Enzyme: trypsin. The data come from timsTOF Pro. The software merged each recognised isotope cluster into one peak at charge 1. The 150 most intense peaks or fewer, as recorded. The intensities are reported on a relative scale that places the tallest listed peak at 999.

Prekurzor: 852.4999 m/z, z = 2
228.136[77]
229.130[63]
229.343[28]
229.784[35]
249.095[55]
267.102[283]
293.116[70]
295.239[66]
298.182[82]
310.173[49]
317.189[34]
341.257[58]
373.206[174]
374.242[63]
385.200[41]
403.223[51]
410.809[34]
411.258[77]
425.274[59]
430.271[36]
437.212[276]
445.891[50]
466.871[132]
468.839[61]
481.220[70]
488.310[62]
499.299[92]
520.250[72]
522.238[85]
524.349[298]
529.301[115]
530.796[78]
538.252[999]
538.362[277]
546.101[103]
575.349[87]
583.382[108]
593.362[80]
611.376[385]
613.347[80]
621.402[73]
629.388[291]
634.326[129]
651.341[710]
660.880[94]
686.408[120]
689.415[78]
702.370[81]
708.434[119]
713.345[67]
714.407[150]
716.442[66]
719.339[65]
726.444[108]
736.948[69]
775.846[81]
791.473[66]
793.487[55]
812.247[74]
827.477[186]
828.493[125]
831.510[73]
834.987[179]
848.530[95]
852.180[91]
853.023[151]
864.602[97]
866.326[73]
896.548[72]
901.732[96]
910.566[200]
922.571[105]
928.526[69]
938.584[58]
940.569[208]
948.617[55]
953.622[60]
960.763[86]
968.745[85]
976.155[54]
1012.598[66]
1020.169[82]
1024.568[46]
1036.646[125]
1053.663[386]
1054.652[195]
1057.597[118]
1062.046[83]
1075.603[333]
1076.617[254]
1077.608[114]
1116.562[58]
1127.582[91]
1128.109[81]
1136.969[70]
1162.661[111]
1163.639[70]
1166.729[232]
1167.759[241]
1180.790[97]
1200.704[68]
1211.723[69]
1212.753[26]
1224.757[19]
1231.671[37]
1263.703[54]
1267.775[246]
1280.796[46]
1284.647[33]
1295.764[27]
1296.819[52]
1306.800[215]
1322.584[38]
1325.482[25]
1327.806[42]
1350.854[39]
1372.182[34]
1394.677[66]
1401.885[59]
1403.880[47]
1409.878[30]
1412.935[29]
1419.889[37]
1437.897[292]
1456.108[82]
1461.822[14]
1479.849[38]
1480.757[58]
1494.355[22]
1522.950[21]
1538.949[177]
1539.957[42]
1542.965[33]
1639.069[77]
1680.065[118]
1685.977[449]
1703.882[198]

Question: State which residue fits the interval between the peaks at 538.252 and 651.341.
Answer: The spacing of 113.089 matches leucine or isoleucine (L/I), whose residue mass is 113.084.

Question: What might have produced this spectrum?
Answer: ILLTTSPK(+86.04)LITGLTM(+15.99)
Posterior probability: 90%
Also possible: -

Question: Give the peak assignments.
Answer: y2 267.10, y4 437.21, y5 538.25, y6 651.34, y9 1075.60, y10 1162.66, y11 1263.70, b6 629.39, b7 726.44, b8 940.57, b9 1053.66, b10 1166.73, b11 1267.78, b13 1437.90, b14 1538.95, y2-H2O 249.10, y4-CH4SO 373.21, y5-H2O 520.25, y9-H2O 1057.60, y9-H2O^2 529.30, b5-H2O 524.35, b6-H2O 611.38, b7-H2O 708.43, b8-H2O 922.57, b9-NH3 1036.65, b10-NH3^2 575.35, b12-H2O 1306.80, b13-H2O 1419.89, int. LTTS 403.22, int. PK(+86.04)L 425.27, int. PK(+86.04)LI 538.36, b14 iso1 1539.96

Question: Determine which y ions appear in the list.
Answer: y2, y4, y5, y6, y9, y10 and y11.

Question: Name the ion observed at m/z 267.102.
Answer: Peak at m/z 267.102, assigned y2: the last 2 residues (TM), charge 1+.

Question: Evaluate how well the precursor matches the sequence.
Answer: The calculated m/z comes out at 852.4968, for an error of +3.6 ppm.